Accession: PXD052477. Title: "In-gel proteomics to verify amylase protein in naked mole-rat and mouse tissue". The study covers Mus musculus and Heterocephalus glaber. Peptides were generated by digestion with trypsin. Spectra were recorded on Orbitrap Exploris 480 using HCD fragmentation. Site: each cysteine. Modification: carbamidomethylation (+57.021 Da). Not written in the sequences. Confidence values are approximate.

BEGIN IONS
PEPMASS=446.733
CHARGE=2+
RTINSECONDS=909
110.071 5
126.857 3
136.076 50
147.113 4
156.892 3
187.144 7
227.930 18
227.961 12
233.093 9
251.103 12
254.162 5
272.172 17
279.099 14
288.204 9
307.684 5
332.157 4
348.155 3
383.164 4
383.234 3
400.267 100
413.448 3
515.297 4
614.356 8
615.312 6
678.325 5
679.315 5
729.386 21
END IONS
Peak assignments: 136.08 Imm-Y, 147.11 y1, 251.10 a2, 254.16 int(PR), 279.10 b2, 307.68 y5++, 383.23 y3-NH3, 400.27 y3, 515.30 y4, 614.36 y5, 729.39 y6
Assignment: YDVDPRK
How sure: 0.98
PTMs: none
Elemental formula: C39H61N11O13
Calculated monoisotopic mass: 891.4450 Da
Intensity explained: 67%
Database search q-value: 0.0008
Organism: Mus musculus
Neutral mass: 891.451 Da
Order not fixed by the main ion series: P5-R6